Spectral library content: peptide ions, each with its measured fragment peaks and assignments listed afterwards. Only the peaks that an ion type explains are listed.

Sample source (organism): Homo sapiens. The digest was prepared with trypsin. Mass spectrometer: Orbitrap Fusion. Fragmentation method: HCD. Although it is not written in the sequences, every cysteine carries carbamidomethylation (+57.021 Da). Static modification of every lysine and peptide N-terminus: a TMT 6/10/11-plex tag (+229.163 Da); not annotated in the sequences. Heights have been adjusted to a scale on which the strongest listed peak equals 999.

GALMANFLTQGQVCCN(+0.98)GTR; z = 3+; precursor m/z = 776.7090
101.07, 19 (imm. Q);
104.05, 21 (imm. M);
120.08, 492 (imm. F);
158.09, 23 (y1-NH3);
175.12, 53 (y1);
186.09, 111 (int. AN);
215.14, 26 (int. LT);
230.11, 59 (int. TQ);
230.17, 28 (cleaved tag);
276.17, 24 (y2);
287.13, 30 (int. TQG);
330.23, 21 (a2);
333.19, 493 (y3);
358.23, 62 (b2);
430.20, 48 (y4-H2O);
443.32, 24 (a3);
448.21, 123 (y4);
471.31, 181 (b3);
581.74, 23 (y10-H2O^2+);
591.22, 21 (y5-NH3);
602.35, 370 (b4);
608.25, 98 (y5);
645.40, 28 (a5);
673.39, 331 (b5);
751.25, 33 (y6-NH3);
759.44, 55 (a6);
768.28, 330 (y6);
787.43, 999 (b6);
867.35, 230 (y7);
906.51, 123 (a7);
934.50, 488 (b7);
978.38, 42 (y8-NH3);
995.40, 90 (y8);
1035.40, 53 (y9-NH3);
1047.59, 163 (b8);
1052.43, 458 (y9);
1130.62, 31 (b9-H2O);
1148.64, 63 (b9);
1162.47, 33 (y10-H2O);
1163.46, 102 (y10-NH3);
1180.48, 136 (y10);
1264.51, 34 (y11-NH3);
1281.53, 245 (y11);
1394.61, 49 (y12)
Conf.: 0.99

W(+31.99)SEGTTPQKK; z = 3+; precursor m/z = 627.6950
230.17, 545 (cleaved tag);
367.27, 56 (y2^2+);
376.27, 206 (y1);
448.24, 658 (b1);
479.83, 606 (y4^2+);
530.35, 104 (y5^2+);
535.27, 78 (b2);
609.39, 239 (y7^2+);
621.69, 498 (p-H2O^3+);
636.32, 47 (a3);
664.31, 187 (b3);
673.90, 110 (y8^2+);
708.42, 45 (y9-H2O^2+);
717.42, 999 (y9^2+);
721.34, 72 (b4);
733.53, 78 (y2);
753.40, 151 (b9^2+);
794.39, 54 (a5);
804.37, 95 (b5-H2O);
822.38, 121 (b5);
923.43, 238 (b6);
958.65, 258 (y4)
Conf.: 0.90

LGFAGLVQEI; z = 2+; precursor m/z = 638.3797
101.07, 77 (imm. Q);
102.05, 25 (imm. E);
120.08, 55 (imm. F);
132.10, 109 (y1);
228.13, 117 (int. VQ);
230.11, 44 (int. QE-CO);
230.17, 91 (cleaved tag);
240.10, 57 (int. QE-H2O);
243.13, 235 (y2-H2O);
258.11, 134 (int. QE);
261.14, 25 (y2);
343.25, 45 (b1);
357.18, 24 (int. VQE);
371.19, 149 (y3-H2O);
372.17, 18 (y3-NH3);
389.20, 21 (y3);
400.27, 27 (b2);
519.35, 23 (a3);
547.34, 102 (b3);
590.39, 30 (a4);
618.38, 95 (b4);
675.40, 638 (b5);
760.49, 253 (a6);
788.49, 999 (b6);
859.56, 50 (a7);
887.56, 491 (b7);
1015.62, 137 (b8);
1144.65, 31 (b9)
Conf.: 0.99

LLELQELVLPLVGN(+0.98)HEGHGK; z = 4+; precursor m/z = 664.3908
230.17, 298 (cleaved tag);
376.28, 854 (y1);
433.30, 128 (y2);
447.24, 135 (y6^2+);
456.34, 93 (b2);
458.92, 115 (y11^3+);
533.26, 123 (y8^2+);
582.80, 220 (y9^2+);
585.38, 330 (b3);
627.38, 161 (y4);
639.34, 129 (y10^2+);
687.87, 999 (y11^2+);
698.46, 257 (b4);
744.41, 251 (y12^2+);
826.52, 204 (b5);
893.47, 117 (y6);
955.57, 551 (b6);
1065.53, 96 (y8);
1068.65, 221 (b7);
1167.72, 117 (b8)
Conf.: 0.98